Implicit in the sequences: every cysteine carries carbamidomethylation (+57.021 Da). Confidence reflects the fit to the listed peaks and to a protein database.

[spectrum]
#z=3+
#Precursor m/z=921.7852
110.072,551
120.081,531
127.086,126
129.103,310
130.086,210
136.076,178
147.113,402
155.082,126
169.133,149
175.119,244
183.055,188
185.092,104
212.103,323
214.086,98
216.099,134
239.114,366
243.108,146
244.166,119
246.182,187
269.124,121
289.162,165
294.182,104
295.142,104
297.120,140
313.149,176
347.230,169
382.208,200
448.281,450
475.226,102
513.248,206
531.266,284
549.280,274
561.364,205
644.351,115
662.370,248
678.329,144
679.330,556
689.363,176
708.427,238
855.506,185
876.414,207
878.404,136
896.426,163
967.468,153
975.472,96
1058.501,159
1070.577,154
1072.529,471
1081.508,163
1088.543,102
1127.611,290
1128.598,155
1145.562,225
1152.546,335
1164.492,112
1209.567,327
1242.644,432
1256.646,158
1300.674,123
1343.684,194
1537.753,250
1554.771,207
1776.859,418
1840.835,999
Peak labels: 110.072: imm(H) | 120.081: imm(F) | 448.281: y4 | 1242.644: y11 | 147.113: y1 | 239.114: b2 | 1152.546: b12 | 1209.567: b13 | 212.103: int. PN | 129.103: y1-H2O | 1127.611: y10 | 531.266: b6-H2O | 549.280: b6 | 1537.753: y14-NH3 | 662.370: b7 | 708.427: y6 | 130.086: y1-NH3 | 1554.771: y14 | 561.364: y5 | 1343.684: y12 | 246.182: y2 | 855.506: y7 | 313.149: int. PNT | 347.230: y3 | 896.426: b9 | 1081.508: b11 | 1070.577: y9 | 967.468: b10 | 243.108: int. NAG | 878.404: b9-H2O | 216.099: int. NT | 155.082: int. GP | 127.086: int. GP-CO | 269.124: int. GPN | 644.351: b7-H2O | 295.142: int. PNT-H2O | 1088.543: b12-CH4SO | 475.226: b10-H2O²⁺
Top candidate: HTGPGVLSM(+15.99)ANAGPNTN(+0.98)GSQFFITTVK, probability 0.95
Modifications: oxidation on M9 and deamidation on N17
Chemical formula: C120H187N33O40S
Theoretical neutral mass: 2762.3334 Da
Precursor error: +0.1 ppm
Share of listed intensity explained: 60%
Bond coverage: 19 of 26
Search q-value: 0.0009
Measured neutral mass: 2762.334 Da
Stretches of unproven order: H1-T2, G3-V6, S8-M9, P14-N15, S19-Q20

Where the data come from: Species in the dataset: Spodoptera frugiperda and Trichoplusia ni. Recorded for this sample: strain: Sf21; material: cells; extract: tryptic peptides, high pH reversed-phase prefractionated; method: MaxQuant Andromeda peak list, HCD FTMS. Proteolysis: trypsin. Fragments with a clear isotope pattern were recalculated as singly charged ions.